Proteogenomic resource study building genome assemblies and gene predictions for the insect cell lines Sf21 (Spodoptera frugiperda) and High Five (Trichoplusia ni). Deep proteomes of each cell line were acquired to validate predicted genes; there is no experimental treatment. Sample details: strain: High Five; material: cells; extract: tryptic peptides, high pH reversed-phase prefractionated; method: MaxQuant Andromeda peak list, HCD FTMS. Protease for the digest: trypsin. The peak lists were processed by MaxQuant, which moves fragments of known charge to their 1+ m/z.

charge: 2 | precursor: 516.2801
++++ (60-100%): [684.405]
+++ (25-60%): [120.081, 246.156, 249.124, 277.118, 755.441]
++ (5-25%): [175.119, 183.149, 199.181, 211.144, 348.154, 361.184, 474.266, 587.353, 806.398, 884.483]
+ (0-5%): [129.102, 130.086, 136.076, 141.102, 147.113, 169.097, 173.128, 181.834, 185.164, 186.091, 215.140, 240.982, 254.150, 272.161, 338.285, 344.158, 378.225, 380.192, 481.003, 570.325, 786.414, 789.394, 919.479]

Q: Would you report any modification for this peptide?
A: Yes - deamidation on N7.

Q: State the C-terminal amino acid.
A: It is arginine (R).

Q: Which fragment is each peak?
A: 175.119 -> y(1) +R; 246.156 -> y(2) +A; 361.184 -> y(3) +N(deam); 474.266 -> y(4) +L; 587.353 -> y(5) +L; 684.405 -> y(6) +P; 755.441 -> y(7) +A; 378.225 -> y(7)++; 884.483 -> y(8) +E; 277.118 -> b(2) +FE; 348.154 -> b(3) +A; 344.158 -> y(3)-NH3; 570.325 -> y(5)-NH3; 249.124 -> a(2); 141.102 -> AP-CO internal; 169.097 -> AP internal; 183.149 -> PL-CO internal; 211.144 -> PL internal; 120.081 -> Imm-F

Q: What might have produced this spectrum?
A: FEAPLLN(deam)AR (prob. 0.99)